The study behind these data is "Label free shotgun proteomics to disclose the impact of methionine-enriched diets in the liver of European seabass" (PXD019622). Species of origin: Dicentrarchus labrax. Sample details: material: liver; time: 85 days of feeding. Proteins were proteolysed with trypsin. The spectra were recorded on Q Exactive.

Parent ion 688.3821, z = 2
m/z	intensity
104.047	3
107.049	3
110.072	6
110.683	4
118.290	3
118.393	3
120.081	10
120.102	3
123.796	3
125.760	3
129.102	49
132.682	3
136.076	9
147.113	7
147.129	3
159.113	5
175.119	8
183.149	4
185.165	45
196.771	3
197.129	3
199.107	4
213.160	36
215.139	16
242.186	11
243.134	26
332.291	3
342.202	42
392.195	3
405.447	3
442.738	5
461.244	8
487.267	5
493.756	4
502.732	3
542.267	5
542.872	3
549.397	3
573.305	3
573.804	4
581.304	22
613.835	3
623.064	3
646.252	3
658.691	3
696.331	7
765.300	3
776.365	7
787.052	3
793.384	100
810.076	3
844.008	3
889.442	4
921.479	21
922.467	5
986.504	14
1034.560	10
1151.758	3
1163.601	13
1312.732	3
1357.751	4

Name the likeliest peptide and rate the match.
VIELKPDFTSAR, confident, 99%

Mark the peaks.
175.119 [y1 +R], 581.304 [y5], 696.331 [y6 +D], 793.384 [y7 +P], 921.479 [y8 +K], 461.244 [y8^2+], 1034.560 [y9 +L], 1163.601 [y10 +E], 213.160 [b2 +VI], 342.202 [b3 +E], 776.365 [y7-NH3], 573.305 [y10-H2O^2+], 185.165 [a2], 215.139 [internal-IE-CO], 242.186 [internal-LK], 243.134 [internal-IE], 120.081 [immonium F], 573.804 [y10-H2O^2+ isotope]

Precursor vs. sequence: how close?
Error -0.8 ppm vs. calculated m/z 688.3826.

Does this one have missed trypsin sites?
The peptide contains none.